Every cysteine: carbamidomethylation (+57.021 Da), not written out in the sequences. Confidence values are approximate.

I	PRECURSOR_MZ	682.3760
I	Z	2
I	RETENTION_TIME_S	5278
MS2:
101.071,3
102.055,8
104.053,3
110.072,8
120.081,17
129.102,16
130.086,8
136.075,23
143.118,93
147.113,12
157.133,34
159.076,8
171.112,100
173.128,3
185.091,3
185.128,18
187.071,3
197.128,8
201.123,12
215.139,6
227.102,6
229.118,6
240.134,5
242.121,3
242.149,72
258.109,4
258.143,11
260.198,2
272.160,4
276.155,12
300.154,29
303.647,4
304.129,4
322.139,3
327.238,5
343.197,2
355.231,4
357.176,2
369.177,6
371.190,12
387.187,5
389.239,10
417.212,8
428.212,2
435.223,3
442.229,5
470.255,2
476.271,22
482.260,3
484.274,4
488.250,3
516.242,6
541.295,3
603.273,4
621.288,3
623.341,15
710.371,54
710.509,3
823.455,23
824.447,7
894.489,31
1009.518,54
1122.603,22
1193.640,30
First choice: AVALDAISFSIEK
Confidence: 99%
Next best: none close
Formula: C62H102N14O20
Theoretical neutral mass: 1362.7395 Da
Matched intensity: 84%
Protein: ABC transporter ATP-binding protein (IGS65_006010, A0AAX1K0F5)
Taxon: Streptococcus mutans
Order not shown by the fragments: A1-V2
Annotation:
| m/z | ion |
|---|---|
| 102.055 | E immonium |
| 120.081 | F immonium |
| 129.102 | y1-H2O |
| 130.086 | y1-NH3 |
| 143.118 | a2 |
| 147.113 | y1 |
| 157.133 | AL-CO internal |
| 159.076 | DA-CO internal |
| 171.112 | b2 |
| 173.128 | IS-CO internal |
| 185.128 | AL internal |
| 187.071 | DA internal |
| 201.123 | IS internal |
| 229.118 | LD internal |
| 242.149 | b3 |
| 258.143 | y2-H2O |
| 272.160 | AIS internal |
| 276.155 | y2 |
| 300.154 | ALD internal |
| 304.129 | SFS-H2O internal |
| 322.139 | SFS internal |
| 327.238 | a4 |
| 355.231 | b4 |
| 371.190 | ALDA internal |
| 387.187 | DAIS internal |
| 389.239 | y3 |
| 435.223 | ISFS internal |
| 476.271 | y4 |
| 541.295 | b6 |
| 623.341 | y5 |
| 710.371 | y6 |
| 823.455 | y7 |
| 894.489 | y8 |
| 1009.518 | y9 |
| 1122.603 | y10 |
| 1193.640 | y11 |

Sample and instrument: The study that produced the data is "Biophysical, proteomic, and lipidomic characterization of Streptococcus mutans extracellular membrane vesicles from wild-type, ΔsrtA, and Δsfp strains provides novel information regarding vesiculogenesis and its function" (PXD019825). Source species: Streptococcus mutans serotype C. Sample details: material: cytoplasmic membrane; medium: Terleckyj defined medium; genotype: srtA deletion. The protein sample was treated with trypsin for digestion. Instrument = Q Exactive HF.